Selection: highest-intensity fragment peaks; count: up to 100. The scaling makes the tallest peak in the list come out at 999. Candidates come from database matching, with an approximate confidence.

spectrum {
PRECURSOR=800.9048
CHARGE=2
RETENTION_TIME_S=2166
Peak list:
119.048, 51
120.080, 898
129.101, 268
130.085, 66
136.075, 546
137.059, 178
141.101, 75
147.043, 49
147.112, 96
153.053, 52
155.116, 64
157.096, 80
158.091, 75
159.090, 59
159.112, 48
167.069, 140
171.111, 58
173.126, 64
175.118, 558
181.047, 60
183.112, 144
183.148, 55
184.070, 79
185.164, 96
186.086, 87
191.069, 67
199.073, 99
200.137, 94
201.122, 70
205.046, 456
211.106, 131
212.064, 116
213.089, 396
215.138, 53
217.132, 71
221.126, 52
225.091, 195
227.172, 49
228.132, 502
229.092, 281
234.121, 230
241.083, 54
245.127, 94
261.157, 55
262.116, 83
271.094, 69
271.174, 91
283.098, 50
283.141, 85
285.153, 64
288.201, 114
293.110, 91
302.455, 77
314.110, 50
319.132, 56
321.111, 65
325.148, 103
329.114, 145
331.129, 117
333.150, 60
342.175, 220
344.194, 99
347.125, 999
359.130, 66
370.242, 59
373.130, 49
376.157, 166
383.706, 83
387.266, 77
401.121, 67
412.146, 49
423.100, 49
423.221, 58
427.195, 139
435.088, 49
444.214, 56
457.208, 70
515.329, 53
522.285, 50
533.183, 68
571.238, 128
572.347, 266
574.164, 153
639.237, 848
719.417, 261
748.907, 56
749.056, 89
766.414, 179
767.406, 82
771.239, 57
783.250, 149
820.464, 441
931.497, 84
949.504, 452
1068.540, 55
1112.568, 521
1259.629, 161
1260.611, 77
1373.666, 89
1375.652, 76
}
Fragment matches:
175.118	y1 +R
288.201	y2 +L
387.266	y3 +V
515.329	y4 +Q
572.347	y5 +G
719.417	y6 +F
820.464	y7 +T
949.504	y8 +E
1112.568	y9 +Y
1259.629	y10 +F
1373.666	y11 +N
228.132	b2 +IN
342.175	b3 +N
158.091	y1-NH3
271.174	y2-NH3
370.242	y3-NH3
931.497	y8-H2O
211.106	b2-NH3
325.148	b3-NH3
200.137	a2
285.153	internal GQV
376.157	internal NNF
120.080	immonium F
136.075	immonium Y
Putative IDs:
#1 INNFYETFGQVLR [secure]
Modified residues: none; Molecular formula: C74H109N19O21; Mass error: -5.9 ppm; Matched intensity: 40%; Bonds covered: 11 of 12; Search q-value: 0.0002; From protein: A-factor-processing enzyme (STE23, Q06010); Protein positions: 872-884; Measured neutral mass: 1599.795 Da

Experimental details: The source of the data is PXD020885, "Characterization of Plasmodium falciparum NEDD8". The biological source of the sample is Saccharomyces cerevisiae. Recorded for this sample: strain: BY4741; material: anti-HA immunoprecipitate of cell lysate; genotype: rub1 deletion expressing HA-tagged P. falciparum NEDD8; treatment: anti-HA immunoprecipitation; medium: YPD; extract: in-gel tryptic digest. The peptides come from proteins digested with trypsin. Recorded with HCD fragmentation (instrument: Q Exactive HF).